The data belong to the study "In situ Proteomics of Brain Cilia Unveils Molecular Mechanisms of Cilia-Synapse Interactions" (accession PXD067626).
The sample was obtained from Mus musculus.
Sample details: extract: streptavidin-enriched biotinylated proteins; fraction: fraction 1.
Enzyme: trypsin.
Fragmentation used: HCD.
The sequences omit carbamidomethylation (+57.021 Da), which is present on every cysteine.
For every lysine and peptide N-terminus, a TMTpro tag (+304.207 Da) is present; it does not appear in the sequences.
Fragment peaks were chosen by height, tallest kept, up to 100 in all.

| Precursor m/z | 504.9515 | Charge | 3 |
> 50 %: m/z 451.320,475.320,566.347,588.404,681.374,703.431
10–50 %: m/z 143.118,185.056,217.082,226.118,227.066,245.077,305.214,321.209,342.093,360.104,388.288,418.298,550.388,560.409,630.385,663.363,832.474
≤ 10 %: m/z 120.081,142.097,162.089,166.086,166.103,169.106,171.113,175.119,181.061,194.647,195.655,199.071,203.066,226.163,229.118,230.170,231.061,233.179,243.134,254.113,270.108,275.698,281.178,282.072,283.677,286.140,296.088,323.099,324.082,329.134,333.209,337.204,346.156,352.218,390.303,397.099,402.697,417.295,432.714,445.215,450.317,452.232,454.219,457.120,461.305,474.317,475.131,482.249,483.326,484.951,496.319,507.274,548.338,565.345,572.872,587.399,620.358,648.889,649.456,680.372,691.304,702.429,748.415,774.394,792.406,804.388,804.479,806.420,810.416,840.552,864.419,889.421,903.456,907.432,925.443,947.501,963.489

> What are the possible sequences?
IGIDEDDK, probability 99%

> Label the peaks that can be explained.
451.32 y1, 226.16 y1^2, 566.35 y2, 283.68 y2^2, 681.37 y3, 810.42 y4, 925.44 y5, 418.30 b1, 475.32 b2, 588.40 b3, 703.43 b4, 832.47 b5, 947.50 b6, 548.34 y2-H2O, 663.36 y3-H2O, 792.41 y4-H2O, 907.43 y5-H2O, 454.22 y5-H2O^2, 390.30 a1, 560.41 a3, 804.48 a5, 143.12 internal GI-CO, 171.11 internal GI, 203.07 internal DD-CO, 217.08 internal DE-CO, 227.07 internal DE-H2O, 229.12 internal ID, 231.06 internal DD, 245.08 internal DE, 286.14 internal GID, 342.09 internal DED-H2O, 360.10 internal DED, 475.13 internal DEDD, 305.21 cleaved tag

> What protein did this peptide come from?
Bromodomain-containing protein 2 (Brd2, Q7JJ13), residues 565 to 572.

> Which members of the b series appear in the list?
b1, b2, b3, b4, b5 and b6.

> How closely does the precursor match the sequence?
Referenced to the computed m/z of 504.9516, the error is -0.1 ppm.

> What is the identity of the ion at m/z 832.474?
m/z 832.474 = b5; the first 5 residues (IGIDE), charge 1+.